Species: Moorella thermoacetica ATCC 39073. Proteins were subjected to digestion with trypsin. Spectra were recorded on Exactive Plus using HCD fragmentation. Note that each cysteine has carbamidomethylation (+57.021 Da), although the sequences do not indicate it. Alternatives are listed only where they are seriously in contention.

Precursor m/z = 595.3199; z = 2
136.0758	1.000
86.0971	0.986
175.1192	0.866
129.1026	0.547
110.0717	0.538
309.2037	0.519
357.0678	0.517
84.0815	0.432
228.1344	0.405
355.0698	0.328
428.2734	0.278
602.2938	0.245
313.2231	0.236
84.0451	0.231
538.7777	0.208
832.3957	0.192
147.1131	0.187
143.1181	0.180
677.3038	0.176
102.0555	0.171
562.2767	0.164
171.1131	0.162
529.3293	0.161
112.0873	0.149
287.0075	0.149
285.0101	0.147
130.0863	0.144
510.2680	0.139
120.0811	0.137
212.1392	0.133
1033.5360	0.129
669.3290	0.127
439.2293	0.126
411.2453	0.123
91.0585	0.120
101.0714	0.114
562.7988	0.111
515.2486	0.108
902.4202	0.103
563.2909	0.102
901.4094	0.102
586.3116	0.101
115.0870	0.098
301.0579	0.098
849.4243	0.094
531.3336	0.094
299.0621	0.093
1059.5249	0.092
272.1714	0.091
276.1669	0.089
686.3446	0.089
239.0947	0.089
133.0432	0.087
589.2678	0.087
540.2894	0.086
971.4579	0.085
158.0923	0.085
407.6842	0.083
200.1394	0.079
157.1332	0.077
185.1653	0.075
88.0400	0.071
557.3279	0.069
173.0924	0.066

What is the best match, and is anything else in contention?
* LGGLYEEPRR (high, 99%)

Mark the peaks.
- 84.0451: immonium E-H2O
- 86.0971: immonium L/I
- 102.0555: immonium E
- 112.0873: immonium R-NH3
- 136.0758: immonium Y
- 143.1181: a2+
- 158.0923: y1-NH3+
- 171.1131: b2+
- 175.1192: y1+
- 200.1394: a3+
- 228.1344: b3+
- 411.2453: y3-NH3+
- 428.2734: y3+
- 510.2680: y8++
- 538.7777: y9++
- 540.2894: y4-NH3+
- 586.3116: parent-H2O++
- 669.3290: y5-NH3+
- 832.3957: y6-NH3+
- 849.4243: y6+
- 1059.5249: y9-NH3+

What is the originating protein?
4Fe-4S ferredoxin-type domain-containing protein (Moth_1633, Q2RI04), residues 352 to 361 (other genes whose proteins hold it: 1).

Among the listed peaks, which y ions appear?
y1, y3, y6, y8 and y9.

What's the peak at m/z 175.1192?
That peak, m/z 175.1192, is y1+: the last residue (R), charge 1+.